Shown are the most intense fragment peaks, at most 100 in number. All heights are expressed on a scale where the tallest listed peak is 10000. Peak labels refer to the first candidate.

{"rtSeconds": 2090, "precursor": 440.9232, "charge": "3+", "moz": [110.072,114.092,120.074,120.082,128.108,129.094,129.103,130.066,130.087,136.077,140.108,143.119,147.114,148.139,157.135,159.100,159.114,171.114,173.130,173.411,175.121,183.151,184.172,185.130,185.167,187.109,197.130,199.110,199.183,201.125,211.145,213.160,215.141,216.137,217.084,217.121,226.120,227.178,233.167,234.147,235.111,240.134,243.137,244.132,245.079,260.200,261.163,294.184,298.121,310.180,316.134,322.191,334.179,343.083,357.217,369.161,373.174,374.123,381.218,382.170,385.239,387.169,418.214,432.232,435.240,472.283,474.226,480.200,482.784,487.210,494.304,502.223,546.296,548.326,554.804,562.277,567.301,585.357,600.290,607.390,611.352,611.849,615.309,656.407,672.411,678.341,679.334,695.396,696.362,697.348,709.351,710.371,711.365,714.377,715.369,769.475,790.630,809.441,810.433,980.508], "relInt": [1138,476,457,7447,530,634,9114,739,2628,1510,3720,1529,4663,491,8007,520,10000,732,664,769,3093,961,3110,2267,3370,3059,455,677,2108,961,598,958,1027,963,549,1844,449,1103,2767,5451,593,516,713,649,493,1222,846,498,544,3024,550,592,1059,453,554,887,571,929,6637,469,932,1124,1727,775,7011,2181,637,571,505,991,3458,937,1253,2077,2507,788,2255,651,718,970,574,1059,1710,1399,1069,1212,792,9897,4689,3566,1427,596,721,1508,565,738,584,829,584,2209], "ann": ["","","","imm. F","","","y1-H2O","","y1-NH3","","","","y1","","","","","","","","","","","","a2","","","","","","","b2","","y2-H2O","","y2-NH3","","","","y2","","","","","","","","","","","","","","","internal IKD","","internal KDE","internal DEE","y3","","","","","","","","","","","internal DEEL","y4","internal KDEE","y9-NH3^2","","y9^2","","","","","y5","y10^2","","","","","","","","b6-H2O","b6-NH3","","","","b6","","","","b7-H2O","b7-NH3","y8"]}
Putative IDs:
  VIKDEELLFSK | 99%
Modified residues: none | Mass error: +10.7 ppm | Cleavages seen: 8 of 10 | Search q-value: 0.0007 | Precursor neutral mass: 1319.748 Da

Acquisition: Digest: trypsin. Instrument used: Orbitrap Fusion. Fragmentation used: HCD.